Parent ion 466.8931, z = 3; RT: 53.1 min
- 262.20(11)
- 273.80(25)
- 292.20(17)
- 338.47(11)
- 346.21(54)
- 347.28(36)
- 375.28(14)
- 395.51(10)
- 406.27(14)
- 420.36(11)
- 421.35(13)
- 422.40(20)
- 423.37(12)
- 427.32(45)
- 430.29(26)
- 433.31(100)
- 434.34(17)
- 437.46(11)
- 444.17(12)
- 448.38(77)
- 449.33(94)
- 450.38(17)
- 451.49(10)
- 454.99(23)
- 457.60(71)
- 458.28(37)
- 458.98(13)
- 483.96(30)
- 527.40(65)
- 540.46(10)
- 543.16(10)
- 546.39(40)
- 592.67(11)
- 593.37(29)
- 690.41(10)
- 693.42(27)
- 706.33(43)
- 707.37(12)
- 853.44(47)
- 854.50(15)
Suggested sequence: FSDNEIFISGNR - very likely, 90%
Elemental formula: C61H91N17O21
Backbone bonds with an ion: 5 of 11
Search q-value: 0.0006
Measured neutral mass: 1397.657 Da
Assigned peaks:
346.21: y3+
433.31: y4+
546.39: y5+
273.80: y5++
693.42: y6+
593.37: b5+
706.33: b6+
853.44: b7+
427.32: b7++
483.96: b8++
527.40: b9++
434.34: y4+ M+1
707.37: b6+ M+1
854.50: b7+ M+1

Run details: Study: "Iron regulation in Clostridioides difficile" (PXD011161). The sample is from Clostridioides difficile 050-P50-2011. Cells lysed by sonication in urea/thiourea/CHAPS buffer, acetone precipitation, SDS-PAGE with lanes cut into 10 slices, in-gel trypsin digestion; nanoLC (self-packed C18, 80 min acetic acid/acetonitrile gradient) on an Orbitrap Elite. Recorded for this sample: material: cells (cytoplasmic proteome); genotype: wild type; treatment: low iron; dose: 0.2 µM iron; time: exponential growth phase; medium: Clostridium difficile minimal medium (CDMM). Digestion of the proteins employed trypsin. The instrument in this experiment was LTQ Orbitrap Elite; ions were fragmented by CID. The fragment scans are low resolution (about ±0.5 m/z).